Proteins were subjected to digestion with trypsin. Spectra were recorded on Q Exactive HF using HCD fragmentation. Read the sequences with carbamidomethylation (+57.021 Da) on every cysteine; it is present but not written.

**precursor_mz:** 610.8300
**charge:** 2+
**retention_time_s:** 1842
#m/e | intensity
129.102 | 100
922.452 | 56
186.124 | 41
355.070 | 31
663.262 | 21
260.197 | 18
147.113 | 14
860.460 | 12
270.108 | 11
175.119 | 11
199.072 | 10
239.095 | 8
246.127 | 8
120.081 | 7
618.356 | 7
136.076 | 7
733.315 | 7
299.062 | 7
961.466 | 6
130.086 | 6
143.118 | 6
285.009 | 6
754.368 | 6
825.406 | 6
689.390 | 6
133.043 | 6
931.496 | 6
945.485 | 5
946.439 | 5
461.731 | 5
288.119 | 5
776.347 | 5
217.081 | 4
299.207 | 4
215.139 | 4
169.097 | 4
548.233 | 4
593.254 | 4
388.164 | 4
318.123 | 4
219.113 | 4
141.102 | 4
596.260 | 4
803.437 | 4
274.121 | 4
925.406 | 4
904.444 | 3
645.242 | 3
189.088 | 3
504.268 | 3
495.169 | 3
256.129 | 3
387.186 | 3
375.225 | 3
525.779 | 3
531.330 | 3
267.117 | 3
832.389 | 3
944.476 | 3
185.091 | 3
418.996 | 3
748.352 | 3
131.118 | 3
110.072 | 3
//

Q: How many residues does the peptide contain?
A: Residue count: 11.

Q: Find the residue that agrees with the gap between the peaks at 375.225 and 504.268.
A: A difference of 129.043 is observed; it matches glutamate (E), residue mass 129.043.

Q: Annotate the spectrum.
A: {"147.113": "y1 +K", "260.197": "y2 +I", "375.225": "y3 +D", "504.268": "y4 +E", "754.368": "y6 +SY", "825.406": "y7 +A", "922.452": "y8 +P", "461.731": "y8 2+", "525.779": "y9 2+ +K", "299.207": "b3 +LGK", "961.466": "b9", "129.102": "y1-H2O", "130.086": "y1-NH3", "904.444": "y8-H2O", "143.118": "a2", "256.129": "int. PAS", "548.233": "int. PASYE", "663.262": "int. PASYED", "136.076": "imm. Y"}

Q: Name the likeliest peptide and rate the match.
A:
1) LGKPASYEDIK, near certain
Apparently also in the isolation window: DTAAGNASSGLVR, charge 2, m/z 609.81; its peaks: y1 175.119, b2 217.081, b3 288.119, y5 531.330, y6 618.356, y8 803.437, y9 860.460, y10 931.496